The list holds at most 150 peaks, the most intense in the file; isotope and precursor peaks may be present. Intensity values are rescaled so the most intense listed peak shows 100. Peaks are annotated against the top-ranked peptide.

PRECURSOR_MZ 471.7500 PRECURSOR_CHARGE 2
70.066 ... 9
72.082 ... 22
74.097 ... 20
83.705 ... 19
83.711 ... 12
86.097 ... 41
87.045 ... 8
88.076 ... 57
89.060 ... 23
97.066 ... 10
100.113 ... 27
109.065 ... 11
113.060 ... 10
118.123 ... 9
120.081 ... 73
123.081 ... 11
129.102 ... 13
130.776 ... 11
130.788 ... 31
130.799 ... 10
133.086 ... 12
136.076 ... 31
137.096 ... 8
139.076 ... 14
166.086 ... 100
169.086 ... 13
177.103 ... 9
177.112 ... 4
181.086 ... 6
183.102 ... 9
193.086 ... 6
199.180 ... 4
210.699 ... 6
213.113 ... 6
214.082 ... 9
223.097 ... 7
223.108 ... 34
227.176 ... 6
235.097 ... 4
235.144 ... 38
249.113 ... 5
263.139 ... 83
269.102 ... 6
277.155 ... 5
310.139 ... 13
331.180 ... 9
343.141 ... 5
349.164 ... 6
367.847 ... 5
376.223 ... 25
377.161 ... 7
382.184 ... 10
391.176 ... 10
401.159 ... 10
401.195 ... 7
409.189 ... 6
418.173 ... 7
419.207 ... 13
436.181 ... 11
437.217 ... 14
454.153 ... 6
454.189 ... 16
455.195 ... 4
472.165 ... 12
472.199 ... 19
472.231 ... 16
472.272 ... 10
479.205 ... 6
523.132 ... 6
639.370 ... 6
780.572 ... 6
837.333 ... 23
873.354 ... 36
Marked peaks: 166.086 [y1 +F], 223.108 [y2 +G], 310.139 [y3 +S], 454.189 [y5 +GS], 263.139 [b2 +VY], 376.223 [b3 +I], 436.181 [y5-H2O], 235.144 [a2], 199.180 [II-CO internal], 227.176 [II internal], 277.155 [YI internal], 72.082 [imm V], 86.097 [imm L/I], 120.081 [imm F], 136.076 [imm Y], 455.195 [y5 iso1]
Match: VYIIGSSGF (0.99)
Error: -0.4 ppm | Explained intensity: 43% | Bonds covered: 6 of 8 | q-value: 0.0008 | Protein match: Saccharopine dehydrogenase-like oxidoreductase (SCCPDH, Q8NBX0) | Residues: 146-154 | Protein's organism: Homo sapiens | Observed mass: 941.485 Da

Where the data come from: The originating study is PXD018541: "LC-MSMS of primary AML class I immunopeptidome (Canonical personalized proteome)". Taxon: Homo sapiens. The sample: material: leukemic blasts; clinical group: acute myeloid leukemia; extract: MHC class I peptides. The samples were not digested with a protease. The peptides were measured on Q Exactive HF.